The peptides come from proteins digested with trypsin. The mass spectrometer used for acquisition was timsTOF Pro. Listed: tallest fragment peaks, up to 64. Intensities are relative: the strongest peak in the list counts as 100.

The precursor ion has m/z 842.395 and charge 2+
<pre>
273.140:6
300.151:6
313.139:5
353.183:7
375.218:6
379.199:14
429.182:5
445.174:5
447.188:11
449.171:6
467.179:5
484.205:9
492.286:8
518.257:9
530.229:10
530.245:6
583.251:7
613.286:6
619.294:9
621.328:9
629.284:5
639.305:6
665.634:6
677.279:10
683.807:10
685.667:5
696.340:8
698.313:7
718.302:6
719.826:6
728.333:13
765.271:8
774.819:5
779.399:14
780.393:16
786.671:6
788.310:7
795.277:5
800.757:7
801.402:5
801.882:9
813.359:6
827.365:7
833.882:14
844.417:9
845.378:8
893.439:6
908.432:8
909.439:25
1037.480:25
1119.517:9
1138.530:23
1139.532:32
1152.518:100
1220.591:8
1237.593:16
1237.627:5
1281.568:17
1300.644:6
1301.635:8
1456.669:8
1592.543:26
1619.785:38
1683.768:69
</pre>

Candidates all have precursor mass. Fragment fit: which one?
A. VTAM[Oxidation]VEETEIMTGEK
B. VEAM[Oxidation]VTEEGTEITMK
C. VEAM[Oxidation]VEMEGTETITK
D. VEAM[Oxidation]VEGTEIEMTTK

Selected: B, VEAM[Oxidation]VTEEGTEITMK.

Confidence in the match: near certain
Interpreted peaks: 1683.768 [prec] | 1139.532 [y10 isotope] | 1037.480 [y9] | 1138.530 [y10] | 1237.593 [y11] | 779.399 [y7] | 379.199 [y3] | 833.882 [prec-NH3++] | 728.333 [y13++] | 447.188 [b4] | 683.807 [y12-H2O++] | 621.328 [y5] | 619.294 [y11++] | 492.286 [y4] | 696.340 [y13-CH4SO++] | 1220.591 [y11-NH3] | 908.432 [y8] | 300.151 [b3] | 719.826 [y13-NH3++] | 429.182 [b4-H2O]